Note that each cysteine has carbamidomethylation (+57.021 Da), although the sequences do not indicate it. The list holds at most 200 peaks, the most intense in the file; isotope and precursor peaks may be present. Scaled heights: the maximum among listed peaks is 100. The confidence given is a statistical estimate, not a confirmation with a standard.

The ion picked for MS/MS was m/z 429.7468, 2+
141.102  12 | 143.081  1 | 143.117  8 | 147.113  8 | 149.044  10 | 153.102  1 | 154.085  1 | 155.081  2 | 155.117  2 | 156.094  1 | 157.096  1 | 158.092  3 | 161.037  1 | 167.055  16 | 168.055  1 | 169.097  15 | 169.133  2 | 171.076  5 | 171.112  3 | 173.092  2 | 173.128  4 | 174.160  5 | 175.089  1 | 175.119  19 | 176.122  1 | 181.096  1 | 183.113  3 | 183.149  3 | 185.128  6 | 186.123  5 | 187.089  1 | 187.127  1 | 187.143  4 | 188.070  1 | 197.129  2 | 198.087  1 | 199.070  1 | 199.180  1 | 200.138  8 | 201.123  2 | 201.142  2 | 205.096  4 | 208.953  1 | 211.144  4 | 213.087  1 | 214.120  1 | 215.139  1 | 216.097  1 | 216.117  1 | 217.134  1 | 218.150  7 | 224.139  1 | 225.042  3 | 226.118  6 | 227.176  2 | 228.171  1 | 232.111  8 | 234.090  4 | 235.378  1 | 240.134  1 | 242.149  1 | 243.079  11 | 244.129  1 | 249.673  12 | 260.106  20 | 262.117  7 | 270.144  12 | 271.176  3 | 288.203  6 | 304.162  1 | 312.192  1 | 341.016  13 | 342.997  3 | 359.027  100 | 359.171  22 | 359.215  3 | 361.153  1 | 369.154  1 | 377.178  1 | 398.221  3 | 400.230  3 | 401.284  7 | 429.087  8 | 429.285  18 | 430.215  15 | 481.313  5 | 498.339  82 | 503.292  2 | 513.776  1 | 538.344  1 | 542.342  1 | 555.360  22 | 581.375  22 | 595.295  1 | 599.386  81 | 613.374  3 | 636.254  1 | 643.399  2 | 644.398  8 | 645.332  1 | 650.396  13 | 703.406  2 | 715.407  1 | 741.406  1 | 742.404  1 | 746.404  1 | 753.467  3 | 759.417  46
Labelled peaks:
- y1-17, 158.092
- y1, 175.119
- y1 iso1, 176.122
- PL-28 internal, 183.149
- LL-28 internal, 199.180
- PL internal, 211.144
- LL internal, 227.176
- a2, 232.111
- y4^2, 249.673
- b2, 260.106
- y2-17, 271.176
- y2, 288.203
- TPL internal, 312.192
- b3, 361.153
- y3, 401.284
- y4-17, 481.313
- y4, 498.339
- y5-18, 581.375
- y5, 599.386
- y6-18, 741.406
- y6, 759.417
Top candidate: VCTPLLR, high, 99%
Formula: C37H67N11O10S | Mass error: -0.3 ppm | Explained intensity: 42% | Bonds covered: 6 of 6 | From protein: Inositol hexakisphosphate and diphosphoinositol-pentakisphosphate kinase (F46F11.1, P91309) | Position in protein: 792-798 | Observed mass: 857.479 Da

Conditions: In terms of species, the sample is from Caenorhabditis elegans. Sample details: material: whole worm lysate, RNA bait pulldown; time: gravid adult; medium: NGM plates with E. coli HB101. Digest: trypsin. What were the spectra measured on? Q Exactive. Peaks come from MaxQuant's processed lists, in which most multiply charged fragments are given as 1+.